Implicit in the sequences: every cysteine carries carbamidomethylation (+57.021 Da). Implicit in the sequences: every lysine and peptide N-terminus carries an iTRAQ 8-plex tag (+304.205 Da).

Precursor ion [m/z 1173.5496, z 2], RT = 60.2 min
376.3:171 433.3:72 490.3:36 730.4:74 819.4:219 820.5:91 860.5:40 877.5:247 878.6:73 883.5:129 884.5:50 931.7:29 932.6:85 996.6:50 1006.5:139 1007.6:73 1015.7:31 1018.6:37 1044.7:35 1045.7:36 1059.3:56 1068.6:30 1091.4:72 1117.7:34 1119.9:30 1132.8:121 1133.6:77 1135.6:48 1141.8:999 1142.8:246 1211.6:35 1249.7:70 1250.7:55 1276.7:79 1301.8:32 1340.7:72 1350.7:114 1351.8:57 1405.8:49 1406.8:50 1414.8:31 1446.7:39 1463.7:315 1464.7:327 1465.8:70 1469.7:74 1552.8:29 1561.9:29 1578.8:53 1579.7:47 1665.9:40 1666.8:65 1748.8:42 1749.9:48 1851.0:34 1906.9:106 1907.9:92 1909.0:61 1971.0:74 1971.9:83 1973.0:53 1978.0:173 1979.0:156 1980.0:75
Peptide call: AGTM[Oxidation]SDLTNEEFRFNFF
Confidence in the match: secure, 99%
Alternatives: none in contention
Mods: oxidation on M4
Monoisotopic mass: 2345.0941 Da
Precursor mass error: -4.0 ppm
Matched intensity: 43%
Cleavages seen: 11 of 16
Source protein: Similar to human chromosome 8 open reading frame 33 (C7h8orf33, D3ZDG0)
Residues the ladder does not order: T3-M4, R13-F17
Ions assigned: 1464.7 = y11 iso1, 1463.7 = y11, 877.5 = y6, 376.3 = b1, 1006.5 = y7, 883.5 = b6, 1350.7 = y10, 1971.9 = y16 iso1, 1469.7 = b11, 1971.0 = y16, 730.4 = y5, 878.6 = y6 iso1, 1007.6 = y7 iso1, 1340.7 = b10, 433.3 = b2, 1249.7 = y9, 1351.8 = y10 iso1, 1250.7 = y9 iso1, 1578.8 = y12, 996.6 = b7, 884.5 = b6 iso1, 1135.6 = y8, 1579.7 = y12 iso1, 1665.9 = y13, 860.5 = y6-NH3, 1446.7 = y11-NH3, 1211.6 = b9, 1117.7 = y8-H2O

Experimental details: The analysed material came from Rattus rattus. Sample conditions: material: INS-1E insulinoma cells; strain: INS-1E. Proteins were digested with trypsin. Spectra from LTQ Orbitrap Velos, fragmentation method CID. Fragment tolerance: 0.5 m/z.